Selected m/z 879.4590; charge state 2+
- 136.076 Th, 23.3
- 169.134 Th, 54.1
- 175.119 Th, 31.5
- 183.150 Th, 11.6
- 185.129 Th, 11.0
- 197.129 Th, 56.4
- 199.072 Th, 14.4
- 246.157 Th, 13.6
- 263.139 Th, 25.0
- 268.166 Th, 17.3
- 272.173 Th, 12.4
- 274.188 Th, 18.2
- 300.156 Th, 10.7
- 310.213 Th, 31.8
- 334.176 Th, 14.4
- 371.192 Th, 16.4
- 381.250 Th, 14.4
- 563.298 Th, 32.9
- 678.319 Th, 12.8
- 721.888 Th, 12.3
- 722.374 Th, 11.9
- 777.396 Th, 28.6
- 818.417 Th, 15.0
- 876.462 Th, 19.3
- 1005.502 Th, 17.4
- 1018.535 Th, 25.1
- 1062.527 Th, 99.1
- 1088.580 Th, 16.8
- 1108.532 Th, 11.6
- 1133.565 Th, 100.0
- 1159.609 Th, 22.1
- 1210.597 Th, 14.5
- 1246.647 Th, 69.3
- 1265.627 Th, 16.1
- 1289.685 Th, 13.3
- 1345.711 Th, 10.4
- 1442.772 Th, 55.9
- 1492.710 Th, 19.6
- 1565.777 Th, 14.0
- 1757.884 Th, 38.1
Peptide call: ESVPVLAGEVVDASVMR
Chance of being right: 99%
Modifications: none
Chemical formula: C75H128N20O26S
Error: +0.3 ppm
Intensity explained: 67%
Cleavages seen: 11 of 16
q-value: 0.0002
From protein: Isocitrate dehydrogenase [NADP] (icd2, A0ABY3ZAJ5)
Protein positions: 212-228
Organism: Streptomyces rimosus
Precursor neutral mass: 1756.903 Da
Annotated peaks: 175.119 = y1 | 563.298 = y5 | 678.319 = y6 | 777.396 = y7 | 876.462 = y8 | 1005.502 = y9 | 1062.527 = y10 | 1133.565 = y11 | 1246.647 = y12 | 1345.711 = y13 | 1442.772 = y14 | 721.888 = y14(2+) | 199.072 = b2-H2O | 1565.777 = b16-H2O | 169.134 = internal VP-CO | 185.129 = internal LA | 197.129 = internal VP | 310.213 = internal PVL | 371.192 = internal LAGE | 381.250 = internal PVLA

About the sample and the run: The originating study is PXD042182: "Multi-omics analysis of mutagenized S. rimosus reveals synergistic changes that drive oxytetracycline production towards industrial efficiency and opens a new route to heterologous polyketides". The sample originates from Streptomyces rimosus subsp. rimosus. The sample: material: cells. The digest was prepared with trypsin. The measurements were made on Q Exactive HF. Charge deconvolution was applied to those fragments whose charge was readable.